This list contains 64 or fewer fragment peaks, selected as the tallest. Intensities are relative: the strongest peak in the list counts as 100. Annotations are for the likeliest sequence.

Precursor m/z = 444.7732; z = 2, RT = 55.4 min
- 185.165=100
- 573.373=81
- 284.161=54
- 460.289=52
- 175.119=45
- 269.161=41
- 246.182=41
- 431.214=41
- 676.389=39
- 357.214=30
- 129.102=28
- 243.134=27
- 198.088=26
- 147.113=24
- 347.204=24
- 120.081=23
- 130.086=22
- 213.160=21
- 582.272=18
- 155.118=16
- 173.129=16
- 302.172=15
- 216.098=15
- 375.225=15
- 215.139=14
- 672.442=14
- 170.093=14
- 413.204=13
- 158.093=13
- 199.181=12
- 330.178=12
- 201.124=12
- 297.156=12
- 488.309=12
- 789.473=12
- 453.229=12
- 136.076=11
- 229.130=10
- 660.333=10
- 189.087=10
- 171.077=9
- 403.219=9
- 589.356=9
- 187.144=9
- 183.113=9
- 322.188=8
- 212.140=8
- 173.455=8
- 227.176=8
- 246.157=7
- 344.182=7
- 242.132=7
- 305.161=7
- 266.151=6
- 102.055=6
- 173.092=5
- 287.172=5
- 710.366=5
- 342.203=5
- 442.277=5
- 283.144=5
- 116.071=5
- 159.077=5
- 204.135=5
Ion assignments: {"E immonium": 102.055, "y1-H2O": 129.102, "y1-NH3": 130.086, "y1": 147.113, "a2": 185.165, "b2": 213.160, "y2": 246.182, "internal-LST-H2O": 284.161, "internal-LST": 302.172, "internal-IEV": 342.203, "internal-TIE": 344.182, "y3-H2O": 357.214, "y3": 375.225, "internal-STIE": 431.214, "y4": 488.309, "y5": 589.356, "y6": 676.389, "y7": 789.473}
Hits: {"VLSTIEVK": "50%", "VLSTLEVK": "50%"}
I/L variants: identical fragment masses.
Probable second peptide in the scan: GGTVLLTAR, charge 2, m/z 444.27; its peaks: y1 175.119, b3 216.098, y2 246.157, y3 347.204, y4 460.289, y5 573.373, y6 672.442

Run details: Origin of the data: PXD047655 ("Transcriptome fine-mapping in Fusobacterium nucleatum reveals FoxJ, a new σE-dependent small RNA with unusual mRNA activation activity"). Biological source: Fusobacterium nucleatum subsp. nucleatum ATCC 23726. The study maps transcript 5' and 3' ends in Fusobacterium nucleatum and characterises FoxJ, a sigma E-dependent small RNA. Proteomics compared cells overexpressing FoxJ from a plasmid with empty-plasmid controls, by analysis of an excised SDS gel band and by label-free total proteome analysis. Conditions of this sample: strain: ATCC 23726; material: cells; genome: NZ_CP028109.1. The digestion used trypsin. Note that the data were acquired on Orbitrap Fusion with HCD fragmentation.